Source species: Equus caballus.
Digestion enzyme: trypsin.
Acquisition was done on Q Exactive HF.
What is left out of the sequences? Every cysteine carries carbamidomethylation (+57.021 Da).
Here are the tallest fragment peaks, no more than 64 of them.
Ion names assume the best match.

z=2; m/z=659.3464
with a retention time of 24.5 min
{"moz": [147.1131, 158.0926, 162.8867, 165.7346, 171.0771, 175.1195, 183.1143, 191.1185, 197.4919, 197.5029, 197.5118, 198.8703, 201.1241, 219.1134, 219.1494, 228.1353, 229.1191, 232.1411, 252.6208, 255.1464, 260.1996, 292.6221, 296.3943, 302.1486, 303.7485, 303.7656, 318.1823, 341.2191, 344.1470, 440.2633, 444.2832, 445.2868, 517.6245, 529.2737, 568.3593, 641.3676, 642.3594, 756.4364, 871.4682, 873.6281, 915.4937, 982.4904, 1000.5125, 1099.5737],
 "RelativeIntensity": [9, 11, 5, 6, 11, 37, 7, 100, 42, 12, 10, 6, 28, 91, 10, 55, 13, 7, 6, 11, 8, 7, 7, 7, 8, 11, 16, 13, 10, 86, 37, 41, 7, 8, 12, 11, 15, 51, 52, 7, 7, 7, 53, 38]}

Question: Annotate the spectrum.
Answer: 158.0926: y1-NH3 | 175.1195: y1 | 191.1185: a2 | 201.1241: internal-VE-CO | 219.1134: b2 | 229.1191: internal-VE | 255.1464: y2-NH3 | 318.1823: b3 | 344.1470: internal-VED | 440.2633: y4 | 568.3593: y5 | 756.4364: y7 | 871.4682: y8 | 982.4904: y9-H2O | 1000.5125: y9 | 1099.5737: y10

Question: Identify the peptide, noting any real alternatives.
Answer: AFVEDSTKPAPR - secure